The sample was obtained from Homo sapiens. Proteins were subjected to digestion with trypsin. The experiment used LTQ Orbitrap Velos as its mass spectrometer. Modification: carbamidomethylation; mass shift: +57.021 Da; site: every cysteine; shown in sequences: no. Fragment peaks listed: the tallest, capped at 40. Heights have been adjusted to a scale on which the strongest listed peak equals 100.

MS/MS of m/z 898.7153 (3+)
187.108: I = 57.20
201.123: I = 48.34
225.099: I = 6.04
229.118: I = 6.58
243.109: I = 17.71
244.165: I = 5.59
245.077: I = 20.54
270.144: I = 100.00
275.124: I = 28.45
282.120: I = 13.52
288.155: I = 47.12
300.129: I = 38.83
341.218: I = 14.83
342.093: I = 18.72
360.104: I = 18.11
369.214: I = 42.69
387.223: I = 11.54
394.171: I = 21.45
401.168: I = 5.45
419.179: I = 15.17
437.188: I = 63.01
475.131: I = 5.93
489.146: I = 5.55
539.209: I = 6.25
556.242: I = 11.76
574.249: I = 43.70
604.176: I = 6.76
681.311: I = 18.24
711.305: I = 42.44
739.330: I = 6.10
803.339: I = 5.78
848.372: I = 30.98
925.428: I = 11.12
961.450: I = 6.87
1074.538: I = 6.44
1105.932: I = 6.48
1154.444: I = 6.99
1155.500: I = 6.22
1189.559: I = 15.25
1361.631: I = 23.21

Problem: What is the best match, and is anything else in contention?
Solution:
  SVTVVEDDEDEDGDDLLHHHHGSH | secure

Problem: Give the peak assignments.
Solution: y2 = 243.109; y3 = 300.129; y4 = 437.188; y5 = 574.249; y6 = 711.305; y7 = 848.372; y8 = 961.450; y9 = 1074.538; y10 = 1189.559; y12 2+ = 681.311; y14 2+ = 803.339; b2 = 187.108; b3 = 288.155; b4 = 387.223; y2-H2O = 225.099; y3-H2O = 282.120; y4-H2O = 419.179; y5-H2O = 556.242; b3-H2O = 270.144; b4-H2O = 369.214; int VT = 201.123; int VE = 229.118; int ED = 245.077; int HH = 275.124; int EDD-H2O = 342.093; int EDD = 360.104; int GDDL = 401.168; int DDED = 475.131; int EDDE = 489.146

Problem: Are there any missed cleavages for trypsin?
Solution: No, none.

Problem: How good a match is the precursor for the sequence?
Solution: The mass error is +0.5 ppm, as the calculated m/z is 898.7148.

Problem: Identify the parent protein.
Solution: Prelamin-A/C (LMNA, P02545), residues 546 to 569.